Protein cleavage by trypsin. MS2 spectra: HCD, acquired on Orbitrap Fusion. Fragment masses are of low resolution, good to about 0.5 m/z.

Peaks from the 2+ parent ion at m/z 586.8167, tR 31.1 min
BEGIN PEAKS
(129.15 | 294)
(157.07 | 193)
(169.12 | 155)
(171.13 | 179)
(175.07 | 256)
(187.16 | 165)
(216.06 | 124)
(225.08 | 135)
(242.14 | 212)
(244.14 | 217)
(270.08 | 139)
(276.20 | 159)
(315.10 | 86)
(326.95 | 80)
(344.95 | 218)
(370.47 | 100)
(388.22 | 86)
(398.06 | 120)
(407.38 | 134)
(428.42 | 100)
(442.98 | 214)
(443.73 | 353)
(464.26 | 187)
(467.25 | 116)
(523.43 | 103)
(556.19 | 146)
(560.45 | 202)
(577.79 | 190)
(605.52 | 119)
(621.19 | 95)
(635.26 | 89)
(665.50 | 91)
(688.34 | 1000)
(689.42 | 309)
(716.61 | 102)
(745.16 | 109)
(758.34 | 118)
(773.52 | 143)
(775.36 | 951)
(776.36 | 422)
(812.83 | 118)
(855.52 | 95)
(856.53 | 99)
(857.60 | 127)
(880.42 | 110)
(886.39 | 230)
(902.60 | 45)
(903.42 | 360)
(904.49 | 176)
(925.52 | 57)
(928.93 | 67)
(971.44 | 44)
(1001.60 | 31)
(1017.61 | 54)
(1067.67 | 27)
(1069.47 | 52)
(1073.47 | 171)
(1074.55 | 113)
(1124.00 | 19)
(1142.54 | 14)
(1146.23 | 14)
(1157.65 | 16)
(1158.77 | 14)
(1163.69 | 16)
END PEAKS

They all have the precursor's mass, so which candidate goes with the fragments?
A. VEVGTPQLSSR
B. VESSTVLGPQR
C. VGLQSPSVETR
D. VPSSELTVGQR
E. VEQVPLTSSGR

Candidate C, VGLQSPSVETR.

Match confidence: high
Peak assignments: 129.15 a2; 157.07 b2; 175.07 y1; 242.14 a3; 270.08 b3; 276.20 y2; 344.95 y6^2; 388.22 y7^2 or y3-NH3; 467.25 b5-H2O; 577.79 precursor-H2O^2; 688.34 y6; 689.42 y6+i; 758.34 y7-NH3; 775.36 y7; 776.36 y7+i; 880.42 b9-NH3; 886.39 y8-NH3; 903.42 y8; 904.49 y8+i; 1073.47 y10; 1074.55 y10+i